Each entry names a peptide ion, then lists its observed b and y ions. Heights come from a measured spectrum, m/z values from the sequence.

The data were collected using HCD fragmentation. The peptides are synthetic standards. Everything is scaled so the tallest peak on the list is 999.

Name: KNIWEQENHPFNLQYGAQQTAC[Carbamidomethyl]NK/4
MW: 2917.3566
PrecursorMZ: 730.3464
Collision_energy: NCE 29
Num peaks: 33
147.1128 100 y1
243.1452 50 b2
261.1557 160 y2
356.2292 80 b3
421.1864 270 y3
492.2235 310 y4
542.3085 60 b4
550.9390 60 b13+++
570.7587 60 y10++
590.2807 50 b9++
593.2712 559 y5
593.6251 40 b14+++
647.9796 40 b15+++
671.3511 70 b5
707.3253 40 y18+++
712.3413 250 b11++
721.3298 460 y6
769.3628 999 b12++
809.7207 30 b20+++
825.9048 529 b13++
849.3883 220 y7
889.9341 719 b14++
920.4254 120 y8
971.4658 140 b15++
977.4469 230 y9
999.9765 250 b16++
1035.4950 110 b17++
1099.5243 60 b18++
1124.5137 40 y19++
1140.5103 160 y10
1163.5536 40 b19++
1179.5542 100 b9
1423.6753 30 b11

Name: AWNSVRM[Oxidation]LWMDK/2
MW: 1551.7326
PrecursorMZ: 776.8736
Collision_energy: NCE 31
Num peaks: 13
147.1128 789 y1
258.1237 500 b2
262.1397 999 y2
393.1802 599 y3
579.2595 290 y4
580.7871 70 b9++
648.3154 240 y10++
692.3436 100 y5
714.3682 130 b6
974.4877 420 b8
1160.5670 370 b9
1291.6074 240 b10
1406.6344 130 b11

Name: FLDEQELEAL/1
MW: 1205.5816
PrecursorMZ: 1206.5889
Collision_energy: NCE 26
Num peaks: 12
261.1598 40 b2
376.1867 140 b3
505.2293 220 b4
574.3083 40 y5
633.2878 370 b5
702.3668 80 y6
762.3304 999 b6
831.4094 40 y7
875.4146 779 b7
946.4364 110 y8
1004.4571 839 b8
1075.4943 769 b9

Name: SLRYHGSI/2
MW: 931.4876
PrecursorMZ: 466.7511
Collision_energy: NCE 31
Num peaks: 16
110.0706 122 imm. H
132.1019 378 y1
201.1234 95 b2
219.1339 216 y2
276.1554 54 y3
329.1770 661 b5++
357.2245 203 b3
357.6877 999 b6++
366.6930 81 y6++
401.2037 932 b7++
413.2143 54 y4
520.2878 108 b4
657.3467 513 b5
714.3682 257 b6
732.3787 175 y6
801.4002 175 b7

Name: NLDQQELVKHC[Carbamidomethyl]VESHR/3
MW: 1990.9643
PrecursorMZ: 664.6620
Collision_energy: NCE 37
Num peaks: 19
175.1190 500 y1
200.1086 50 y3++
228.1343 370 b2
343.1612 120 b3
399.2099 300 y3
462.7089 400 y7++
526.7563 220 y8++
528.2525 200 y4
576.2905 90 y9++
627.3209 270 y5
697.3539 130 y11++
761.3832 140 y12++
787.3516 719 y6
825.4125 80 y13++
882.9260 390 y14++
924.4105 999 y7
1052.5054 599 y8
1151.5739 190 y9
1264.6580 90 y10

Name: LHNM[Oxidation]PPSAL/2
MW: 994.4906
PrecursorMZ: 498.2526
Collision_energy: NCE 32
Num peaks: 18
132.1019 649 y1
203.1390 330 y2
251.1503 280 b2
256.6179 110 b4++
290.1711 20 y3
305.1443 110 b5++
353.6707 90 b6++
365.1932 360 b3
387.2238 100 y4
397.1867 100 b7++
432.7053 120 b8++
441.7105 30 y8++
484.2766 370 y5
512.2286 999 b4
609.2814 240 b5
706.3341 20 b6
793.3661 150 b7
864.4033 250 b8

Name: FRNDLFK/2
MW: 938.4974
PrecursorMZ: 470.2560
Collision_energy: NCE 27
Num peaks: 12
147.1128 739 y1
267.1270 70 b4++
294.1812 370 y2
304.1768 40 b2
323.6690 30 b5++
396.7218 20 y6++
407.2653 280 y3
418.2197 20 b3
533.2466 999 b4
636.3351 50 y5
646.3307 879 b5
793.3992 789 b6